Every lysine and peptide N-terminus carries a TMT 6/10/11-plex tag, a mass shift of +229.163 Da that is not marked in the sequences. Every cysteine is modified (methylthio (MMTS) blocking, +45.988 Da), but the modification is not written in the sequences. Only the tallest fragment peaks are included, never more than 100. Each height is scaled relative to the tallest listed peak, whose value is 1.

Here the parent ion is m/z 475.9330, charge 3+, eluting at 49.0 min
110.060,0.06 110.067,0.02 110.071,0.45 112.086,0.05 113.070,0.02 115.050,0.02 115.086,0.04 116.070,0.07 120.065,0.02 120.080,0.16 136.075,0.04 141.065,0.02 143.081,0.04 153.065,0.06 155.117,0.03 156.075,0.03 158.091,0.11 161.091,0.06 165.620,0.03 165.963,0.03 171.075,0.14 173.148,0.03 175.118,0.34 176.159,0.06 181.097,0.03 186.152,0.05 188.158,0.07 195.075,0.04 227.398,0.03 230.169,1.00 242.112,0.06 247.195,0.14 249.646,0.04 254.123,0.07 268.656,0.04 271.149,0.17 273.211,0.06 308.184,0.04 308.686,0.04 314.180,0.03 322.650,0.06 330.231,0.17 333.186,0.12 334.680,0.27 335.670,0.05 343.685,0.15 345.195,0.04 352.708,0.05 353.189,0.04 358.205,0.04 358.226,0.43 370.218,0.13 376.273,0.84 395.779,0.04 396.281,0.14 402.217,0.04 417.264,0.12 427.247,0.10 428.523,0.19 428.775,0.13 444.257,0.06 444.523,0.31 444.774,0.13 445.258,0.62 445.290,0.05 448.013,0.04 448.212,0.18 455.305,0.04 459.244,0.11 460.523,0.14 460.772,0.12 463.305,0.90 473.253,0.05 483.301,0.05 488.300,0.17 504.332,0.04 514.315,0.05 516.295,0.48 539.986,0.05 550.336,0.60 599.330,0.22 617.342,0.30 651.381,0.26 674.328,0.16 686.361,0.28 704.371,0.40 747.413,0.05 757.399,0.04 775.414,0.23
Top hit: QSATSATSSK
Probability correct: 99%
Modifications: only the fixed ones | Precursor neutral mass: 1424.777 Da
Fragment annotation: intact tag 230.17, a1 330.23, y5-H2O++ 352.71, b1 358.23, y1 376.27, a2 417.26, b2-H2O 427.25, b2 445.26, y2-H2O 445.29, y2 463.31, a3 488.30, b3 516.30, y3 550.34, b4-H2O 599.33, b4 617.34, y4 651.38, b5-H2O 686.36, b5 704.37, a6 747.41, b6-H2O 757.40, b6 775.41

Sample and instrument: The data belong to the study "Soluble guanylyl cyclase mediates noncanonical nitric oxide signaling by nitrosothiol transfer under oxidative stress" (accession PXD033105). Species listed for the study: Mus musculus and Rattus norvegicus. Digestion enzyme: trypsin. Mass spectrometer used: Q Exactive HF.